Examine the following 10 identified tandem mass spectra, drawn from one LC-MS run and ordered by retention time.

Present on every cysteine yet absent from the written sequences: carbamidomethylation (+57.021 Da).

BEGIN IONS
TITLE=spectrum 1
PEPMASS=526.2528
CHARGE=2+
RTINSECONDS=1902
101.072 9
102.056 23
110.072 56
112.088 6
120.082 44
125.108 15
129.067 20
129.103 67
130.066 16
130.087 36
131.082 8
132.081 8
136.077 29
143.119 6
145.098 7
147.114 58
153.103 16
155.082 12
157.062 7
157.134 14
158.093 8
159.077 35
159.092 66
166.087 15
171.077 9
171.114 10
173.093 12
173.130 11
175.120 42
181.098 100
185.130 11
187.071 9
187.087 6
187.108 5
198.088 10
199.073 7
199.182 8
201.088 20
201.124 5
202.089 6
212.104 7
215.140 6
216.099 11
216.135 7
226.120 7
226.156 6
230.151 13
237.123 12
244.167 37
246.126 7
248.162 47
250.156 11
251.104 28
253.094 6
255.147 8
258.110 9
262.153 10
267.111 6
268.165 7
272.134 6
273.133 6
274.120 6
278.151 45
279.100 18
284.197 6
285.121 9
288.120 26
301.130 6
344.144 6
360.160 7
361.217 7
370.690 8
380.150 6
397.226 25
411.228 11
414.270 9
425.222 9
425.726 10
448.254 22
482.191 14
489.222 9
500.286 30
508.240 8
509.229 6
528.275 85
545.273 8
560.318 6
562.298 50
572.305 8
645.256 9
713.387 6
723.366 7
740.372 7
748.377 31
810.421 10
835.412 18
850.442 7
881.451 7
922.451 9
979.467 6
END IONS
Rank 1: AGSSWNSVSR selected as M+1 [probable]
Interpreted peaks:
175.12 → y1+
262.15 → y2+
448.25 → y4+
562.30 → y5+
748.38 → y6+
835.41 → y7+
922.45 → y8+
979.47 → y9+
129.07 → b2+
216.10 → b3+
158.09 → y1-NH3+
545.27 → y5-NH3+
198.09 → b3-H2O+
285.12 → b4-H2O+
101.07 → a2+
112.09 → immonium R-NH3
159.09 → immonium W

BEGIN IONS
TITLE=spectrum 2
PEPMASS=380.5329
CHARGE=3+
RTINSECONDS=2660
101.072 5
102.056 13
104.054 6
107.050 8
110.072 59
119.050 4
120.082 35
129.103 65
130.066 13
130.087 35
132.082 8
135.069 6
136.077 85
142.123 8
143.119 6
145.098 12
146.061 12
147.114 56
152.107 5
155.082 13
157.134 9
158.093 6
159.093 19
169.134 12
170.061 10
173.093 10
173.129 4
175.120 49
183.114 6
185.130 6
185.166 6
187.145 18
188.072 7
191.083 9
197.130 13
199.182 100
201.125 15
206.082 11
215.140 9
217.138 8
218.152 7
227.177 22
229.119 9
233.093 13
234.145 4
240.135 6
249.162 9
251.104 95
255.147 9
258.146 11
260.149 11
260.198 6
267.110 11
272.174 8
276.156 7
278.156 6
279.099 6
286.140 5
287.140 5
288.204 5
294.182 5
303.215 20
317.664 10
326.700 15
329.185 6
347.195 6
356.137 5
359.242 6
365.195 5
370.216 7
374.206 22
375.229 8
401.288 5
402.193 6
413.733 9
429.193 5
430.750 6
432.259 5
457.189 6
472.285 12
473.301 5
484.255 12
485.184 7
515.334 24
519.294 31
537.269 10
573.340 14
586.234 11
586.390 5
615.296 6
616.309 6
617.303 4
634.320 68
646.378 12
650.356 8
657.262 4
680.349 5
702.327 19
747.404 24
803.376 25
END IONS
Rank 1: DYLLDSEKR selected as M+1 [secure]
Interpreted peaks:
175.12 → y1+
303.22 → y2+
432.26 → y3+
519.29 → y4+
260.15 → y4++
634.32 → y5+
317.66 → y5++
747.40 → y6+
374.21 → y6++
430.75 → y7++
279.10 → b2+
158.09 → y1-NH3+
616.31 → y5-H2O+
251.10 → a2+
102.06 → immonium E
136.08 → immonium Y

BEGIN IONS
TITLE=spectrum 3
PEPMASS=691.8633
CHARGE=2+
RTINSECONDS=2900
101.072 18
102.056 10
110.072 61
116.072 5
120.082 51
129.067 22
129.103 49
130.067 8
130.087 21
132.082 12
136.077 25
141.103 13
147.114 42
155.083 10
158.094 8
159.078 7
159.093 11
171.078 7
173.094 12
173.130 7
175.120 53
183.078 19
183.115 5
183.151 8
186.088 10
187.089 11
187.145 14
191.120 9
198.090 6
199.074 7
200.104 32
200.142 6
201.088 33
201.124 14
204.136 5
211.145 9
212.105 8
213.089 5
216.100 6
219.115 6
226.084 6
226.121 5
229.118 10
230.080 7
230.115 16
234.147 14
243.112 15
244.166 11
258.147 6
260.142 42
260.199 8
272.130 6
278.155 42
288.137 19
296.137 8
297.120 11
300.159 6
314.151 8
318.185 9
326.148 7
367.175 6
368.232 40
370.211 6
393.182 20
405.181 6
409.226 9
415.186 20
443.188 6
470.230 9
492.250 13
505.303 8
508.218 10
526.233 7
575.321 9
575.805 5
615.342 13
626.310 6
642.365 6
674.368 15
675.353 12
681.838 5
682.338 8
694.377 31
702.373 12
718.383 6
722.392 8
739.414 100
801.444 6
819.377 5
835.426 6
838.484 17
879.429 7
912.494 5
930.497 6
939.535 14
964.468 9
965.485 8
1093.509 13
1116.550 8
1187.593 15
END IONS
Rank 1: EANQTVPPELQR selected as M+1 [secure]
Interpreted peaks:
175.12 → y1+
642.37 → y5+
739.41 → y6+
370.21 → y6++
838.48 → y7+
939.54 → y8+
201.09 → b2+
443.19 → b4+
158.09 → y1-NH3+
722.39 → y6-NH3+
183.08 → b2-H2O+
297.12 → b3-H2O+
526.23 → b5-H2O+
102.06 → a1+
173.09 → a2+
101.07 → immonium Q

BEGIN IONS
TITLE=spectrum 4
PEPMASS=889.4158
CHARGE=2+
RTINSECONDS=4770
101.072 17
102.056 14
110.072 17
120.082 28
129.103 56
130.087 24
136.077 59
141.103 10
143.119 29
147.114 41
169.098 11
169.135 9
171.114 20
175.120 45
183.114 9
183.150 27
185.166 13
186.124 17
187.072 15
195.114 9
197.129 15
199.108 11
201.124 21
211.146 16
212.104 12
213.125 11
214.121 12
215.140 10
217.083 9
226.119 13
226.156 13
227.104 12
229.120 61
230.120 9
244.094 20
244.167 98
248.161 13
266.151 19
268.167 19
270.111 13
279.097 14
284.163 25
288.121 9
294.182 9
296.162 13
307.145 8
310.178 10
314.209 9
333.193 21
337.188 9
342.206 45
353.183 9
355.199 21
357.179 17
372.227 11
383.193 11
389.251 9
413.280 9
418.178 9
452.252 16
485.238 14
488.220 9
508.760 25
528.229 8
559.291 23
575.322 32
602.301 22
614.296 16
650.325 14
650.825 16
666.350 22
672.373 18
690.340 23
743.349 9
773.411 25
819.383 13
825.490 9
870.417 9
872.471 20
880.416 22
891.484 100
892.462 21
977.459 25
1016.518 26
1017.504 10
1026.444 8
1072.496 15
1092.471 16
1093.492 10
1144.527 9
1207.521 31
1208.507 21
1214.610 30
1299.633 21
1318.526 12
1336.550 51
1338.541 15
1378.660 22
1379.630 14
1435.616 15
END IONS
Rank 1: LDLVEDDSAEDGETLR selected as M+1 [secure]
Interpreted peaks:
175.12 → y1+
389.25 → y3+
575.32 → y5+
690.34 → y6+
819.38 → y7+
977.46 → y9+
1092.47 → y10+
1207.52 → y11+
1336.55 → y12+
1435.62 → y13+
229.12 → b2+
342.21 → b3+
372.23 → y3-NH3+
1318.53 → y12-H2O+
201.12 → a2+
314.21 → a3+
270.11 → int SAE-H2O
288.12 → int SAE
102.06 → immonium E

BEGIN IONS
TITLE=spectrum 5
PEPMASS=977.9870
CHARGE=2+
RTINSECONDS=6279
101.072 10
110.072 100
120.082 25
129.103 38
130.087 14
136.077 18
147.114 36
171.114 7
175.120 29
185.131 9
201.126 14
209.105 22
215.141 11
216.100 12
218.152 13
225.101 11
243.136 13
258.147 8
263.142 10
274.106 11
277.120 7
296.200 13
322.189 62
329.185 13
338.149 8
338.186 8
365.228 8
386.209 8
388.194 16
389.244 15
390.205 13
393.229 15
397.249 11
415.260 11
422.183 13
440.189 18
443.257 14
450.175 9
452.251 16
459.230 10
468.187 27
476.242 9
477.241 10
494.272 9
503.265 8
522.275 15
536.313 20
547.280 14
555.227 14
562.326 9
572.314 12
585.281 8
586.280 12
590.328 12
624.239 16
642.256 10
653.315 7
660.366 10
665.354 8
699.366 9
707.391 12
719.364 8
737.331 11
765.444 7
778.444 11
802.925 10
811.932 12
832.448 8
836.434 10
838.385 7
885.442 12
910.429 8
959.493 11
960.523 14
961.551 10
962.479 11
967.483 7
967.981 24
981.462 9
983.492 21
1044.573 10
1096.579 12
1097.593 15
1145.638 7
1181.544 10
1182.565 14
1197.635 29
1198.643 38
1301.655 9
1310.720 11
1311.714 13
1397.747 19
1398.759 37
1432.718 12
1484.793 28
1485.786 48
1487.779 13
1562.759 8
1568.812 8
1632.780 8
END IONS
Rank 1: LAHAEMEQAAELLAEEAK selected as M+1 [secure]
Interpreted peaks:
147.11 → y1+
218.15 → y2+
476.24 → y4+
547.28 → y5+
660.37 → y6+
1044.57 → y10+
1432.72 → y13+
1632.78 → y15+
885.44 → y16++
185.13 → b2+
322.19 → b3+
393.23 → b4+
522.28 → b5+
653.32 → b6+
910.43 → b8+
981.46 → b9+
1181.54 → b11+
129.10 → y1-H2O+
130.09 → y1-NH3+
201.13 → y2-NH3+
329.19 → y3-H2O+
338.15 → int HAE
101.07 → immonium Q
110.07 → immonium H

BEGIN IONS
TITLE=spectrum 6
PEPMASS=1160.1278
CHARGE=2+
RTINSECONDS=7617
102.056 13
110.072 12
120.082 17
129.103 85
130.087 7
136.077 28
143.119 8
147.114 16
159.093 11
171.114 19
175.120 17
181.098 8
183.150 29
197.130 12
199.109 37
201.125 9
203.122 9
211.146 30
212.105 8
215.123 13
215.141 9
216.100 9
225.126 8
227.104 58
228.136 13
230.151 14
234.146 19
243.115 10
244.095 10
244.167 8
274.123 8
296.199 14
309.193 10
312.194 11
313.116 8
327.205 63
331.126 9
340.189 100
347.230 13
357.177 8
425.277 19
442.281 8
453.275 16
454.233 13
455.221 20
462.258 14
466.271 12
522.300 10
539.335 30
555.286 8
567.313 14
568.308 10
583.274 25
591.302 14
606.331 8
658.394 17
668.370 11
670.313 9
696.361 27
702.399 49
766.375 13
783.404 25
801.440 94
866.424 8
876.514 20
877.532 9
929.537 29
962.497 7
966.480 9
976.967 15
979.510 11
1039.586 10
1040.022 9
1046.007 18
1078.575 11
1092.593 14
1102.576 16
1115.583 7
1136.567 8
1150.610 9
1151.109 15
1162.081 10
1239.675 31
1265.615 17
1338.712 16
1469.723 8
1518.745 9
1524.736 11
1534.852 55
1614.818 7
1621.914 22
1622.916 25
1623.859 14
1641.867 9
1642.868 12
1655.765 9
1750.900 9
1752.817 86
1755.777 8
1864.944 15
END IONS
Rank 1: LPEINESPVVFYKPIEDLSK selected as M+2 [secure]
Interpreted peaks:
147.11 → y1+
234.15 → y2+
347.23 → y3+
462.26 → y4+
591.30 → y5+
801.44 → y7+
929.54 → y8+
1092.59 → y9+
1239.68 → y10+
1338.71 → y11+
1534.85 → y13+
1621.91 → y14+
1750.90 → y15+
1864.94 → y16+
1102.58 → y19++
211.15 → b2+
340.19 → b3+
453.28 → b4+
567.31 → b5+
696.36 → b6+
979.51 → b9+
1078.58 → b10+
129.10 → y1-H2O+
130.09 → y1-NH3+
766.38 → b7-NH3+
962.50 → b9-NH3+
183.15 → a2+
312.19 → a3+
425.28 → a4+
1150.61 → prec-NH3++
296.20 → int PVV
313.12 → int NES-H2O
331.13 → int NES
357.18 → int EIN
454.23 → int PEIN
583.27 → int PEINE
606.33 → int PVVFY
102.06 → immonium E
120.08 → immonium F
136.08 → immonium Y
1151.11 → prec-NH3++ iso1
1622.92 → y14+ iso1

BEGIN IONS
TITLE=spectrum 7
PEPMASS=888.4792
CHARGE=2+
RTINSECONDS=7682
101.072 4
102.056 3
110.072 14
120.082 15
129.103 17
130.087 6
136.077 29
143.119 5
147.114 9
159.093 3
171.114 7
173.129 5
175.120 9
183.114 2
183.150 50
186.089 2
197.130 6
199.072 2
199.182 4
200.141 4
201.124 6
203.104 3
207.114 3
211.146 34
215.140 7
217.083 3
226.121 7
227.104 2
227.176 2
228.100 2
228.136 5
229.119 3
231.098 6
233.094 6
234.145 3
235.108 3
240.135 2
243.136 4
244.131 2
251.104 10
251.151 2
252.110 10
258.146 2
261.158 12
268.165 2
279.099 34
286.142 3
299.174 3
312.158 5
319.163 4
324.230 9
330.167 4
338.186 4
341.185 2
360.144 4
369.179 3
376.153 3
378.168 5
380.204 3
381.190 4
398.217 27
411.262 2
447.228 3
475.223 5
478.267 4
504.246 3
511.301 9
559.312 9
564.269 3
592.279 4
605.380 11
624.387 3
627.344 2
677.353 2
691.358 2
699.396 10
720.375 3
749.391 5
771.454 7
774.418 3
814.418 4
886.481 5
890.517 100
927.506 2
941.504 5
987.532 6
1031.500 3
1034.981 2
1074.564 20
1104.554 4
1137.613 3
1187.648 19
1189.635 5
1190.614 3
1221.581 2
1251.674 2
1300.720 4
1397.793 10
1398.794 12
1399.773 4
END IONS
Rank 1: YDVPILSTDFLIHNK selected as M+1 [secure]
Interpreted peaks:
147.11 → y1+
261.16 → y2+
398.22 → y3+
511.30 → y4+
624.39 → y5+
771.45 → y6+
886.48 → y7+
987.53 → y8+
1074.56 → y9+
1187.65 → y10+
1397.79 → y12+
699.40 → y12++
279.10 → b2+
378.17 → b3+
475.22 → b4+
129.10 → y1-H2O+
130.09 → y1-NH3+
244.13 → y2-NH3+
380.20 → y3-H2O+
381.19 → y3-NH3+
251.10 → a2+
447.23 → a4+
312.16 → int DVP
324.23 → int PIL
411.26 → int PILS
110.07 → immonium H
120.08 → immonium F
136.08 → immonium Y
1398.79 → y12+ iso1

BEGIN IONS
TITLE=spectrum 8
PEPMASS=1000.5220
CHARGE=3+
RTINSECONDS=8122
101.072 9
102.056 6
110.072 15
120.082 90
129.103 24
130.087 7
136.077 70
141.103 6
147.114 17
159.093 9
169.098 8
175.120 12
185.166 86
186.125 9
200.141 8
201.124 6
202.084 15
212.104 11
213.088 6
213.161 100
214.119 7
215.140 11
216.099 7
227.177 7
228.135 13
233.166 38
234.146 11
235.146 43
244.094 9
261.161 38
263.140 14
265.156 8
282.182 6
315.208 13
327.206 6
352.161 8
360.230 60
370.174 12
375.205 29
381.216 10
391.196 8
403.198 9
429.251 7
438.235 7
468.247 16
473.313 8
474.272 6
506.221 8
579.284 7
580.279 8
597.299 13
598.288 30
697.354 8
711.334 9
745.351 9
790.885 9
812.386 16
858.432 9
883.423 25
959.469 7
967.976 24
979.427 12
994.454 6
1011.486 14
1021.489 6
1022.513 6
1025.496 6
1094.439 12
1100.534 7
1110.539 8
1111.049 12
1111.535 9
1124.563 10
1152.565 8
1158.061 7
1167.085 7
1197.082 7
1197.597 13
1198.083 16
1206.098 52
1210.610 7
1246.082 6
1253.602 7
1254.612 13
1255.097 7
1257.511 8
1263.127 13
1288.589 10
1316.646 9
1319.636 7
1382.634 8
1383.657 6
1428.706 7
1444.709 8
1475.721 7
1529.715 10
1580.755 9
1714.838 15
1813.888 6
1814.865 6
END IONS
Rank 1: VIFLNPNGTIDVGKFEELQATNESFSK selected as M+2 [secure]
Interpreted peaks:
147.11 → y1+
234.15 → y2+
381.22 → y3+
468.25 → y4+
597.30 → y5+
711.33 → y6+
812.39 → y7+
883.42 → y8+
1011.49 → y9+
1124.56 → y10+
1253.60 → y11+
1382.63 → y12+
1529.72 → y13+
1714.84 → y15+
1813.89 → y16+
1021.49 → y18++
1100.53 → y20++
1206.10 → y22++
1263.13 → y23++
1319.64 → y24++
213.16 → b2+
360.23 → b3+
473.31 → b4+
129.10 → y1-H2O+
130.09 → y1-NH3+
579.28 → y5-H2O+
994.45 → y9-NH3+
1197.08 → y22-H2O++
1197.60 → y22-NH3++
1254.61 → y23-NH3++
185.17 → a2+
186.13 → int GK
200.14 → int LN-CO
212.10 → int NP
215.14 → int TI
216.10 → int TN
228.14 → int LN
233.17 → int IF-CO
244.09 → int NE
261.16 → int IF
370.17 → int PNGT
375.21 → int FLN
598.29 → int PNGTID
101.07 → immonium Q
102.06 → immonium E
120.08 → immonium F

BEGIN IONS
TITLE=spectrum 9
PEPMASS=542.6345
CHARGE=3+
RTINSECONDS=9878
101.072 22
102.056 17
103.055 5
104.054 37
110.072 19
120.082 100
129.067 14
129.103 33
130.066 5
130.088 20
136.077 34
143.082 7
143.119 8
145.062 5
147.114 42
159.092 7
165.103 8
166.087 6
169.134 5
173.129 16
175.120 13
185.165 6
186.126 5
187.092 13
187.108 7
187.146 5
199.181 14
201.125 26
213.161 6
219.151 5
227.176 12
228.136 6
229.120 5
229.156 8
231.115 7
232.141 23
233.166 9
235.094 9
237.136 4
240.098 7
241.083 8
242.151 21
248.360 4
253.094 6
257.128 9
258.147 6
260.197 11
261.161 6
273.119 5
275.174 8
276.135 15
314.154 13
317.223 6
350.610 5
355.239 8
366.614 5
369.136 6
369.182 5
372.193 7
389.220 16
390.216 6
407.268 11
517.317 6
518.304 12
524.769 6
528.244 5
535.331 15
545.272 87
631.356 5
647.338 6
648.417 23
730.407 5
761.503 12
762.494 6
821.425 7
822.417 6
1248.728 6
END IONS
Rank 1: LSMFQEQLIQFLK selected as M+1 [secure]
Interpreted peaks:
147.11 → y1+
260.20 → y2+
407.27 → y3+
535.33 → y4+
648.42 → y5+
761.50 → y6+
201.13 → b2+
129.10 → y1-H2O+
130.09 → y1-NH3+
517.32 → y4-H2O+
518.30 → y4-NH3+
314.15 → b3-H2O+
173.13 → a2+
355.24 → int QLI
389.22 → int IQF
101.07 → immonium Q
102.06 → immonium E
104.05 → immonium M
120.08 → immonium F

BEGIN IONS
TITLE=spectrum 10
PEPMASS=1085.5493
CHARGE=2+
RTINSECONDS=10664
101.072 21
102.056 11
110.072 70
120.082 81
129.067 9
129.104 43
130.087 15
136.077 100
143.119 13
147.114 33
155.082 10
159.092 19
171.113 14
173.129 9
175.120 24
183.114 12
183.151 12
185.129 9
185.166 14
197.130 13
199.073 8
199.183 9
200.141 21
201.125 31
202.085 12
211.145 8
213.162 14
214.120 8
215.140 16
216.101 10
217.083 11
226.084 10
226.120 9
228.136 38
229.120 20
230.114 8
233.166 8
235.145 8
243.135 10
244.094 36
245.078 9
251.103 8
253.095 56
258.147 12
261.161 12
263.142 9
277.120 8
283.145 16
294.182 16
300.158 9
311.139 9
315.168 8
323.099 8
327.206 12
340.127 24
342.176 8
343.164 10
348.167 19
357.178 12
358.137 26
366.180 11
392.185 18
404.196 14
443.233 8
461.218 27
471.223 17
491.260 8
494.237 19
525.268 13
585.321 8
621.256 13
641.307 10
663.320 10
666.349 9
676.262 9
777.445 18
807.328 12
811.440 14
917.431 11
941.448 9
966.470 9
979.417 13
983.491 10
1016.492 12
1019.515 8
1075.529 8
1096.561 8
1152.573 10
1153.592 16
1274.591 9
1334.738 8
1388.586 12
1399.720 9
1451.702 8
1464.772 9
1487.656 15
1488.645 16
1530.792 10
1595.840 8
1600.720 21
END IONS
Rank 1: HDLQFEFVNLDAGFELFK selected as M+1 [secure]
Interpreted peaks:
147.11 → y1+
294.18 → y2+
811.44 → y7+
1153.59 → y10+
1399.72 → y12+
253.10 → b2+
366.18 → b3+
494.24 → b4+
641.31 → b5+
917.43 → b7+
1016.49 → b8+
129.10 → y1-H2O+
130.09 → y1-NH3+
666.35 → y5-NH3+
348.17 → b3-H2O+
244.09 → int DAG
300.16 → int LDA
327.21 → int VNL
343.16 → int NLD
357.18 → int DLQ
101.07 → immonium Q
102.06 → immonium E
110.07 → immonium H
120.08 → immonium F

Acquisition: Sample species: Candida albicans. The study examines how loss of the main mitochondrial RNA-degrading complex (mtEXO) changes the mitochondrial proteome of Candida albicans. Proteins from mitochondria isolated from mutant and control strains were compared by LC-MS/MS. The sample: material: isolated mitochondria; extract: FASP trypsin digest. Digestion was done with trypsin. Fragmentation: HCD; instrument: LTQ Orbitrap Elite.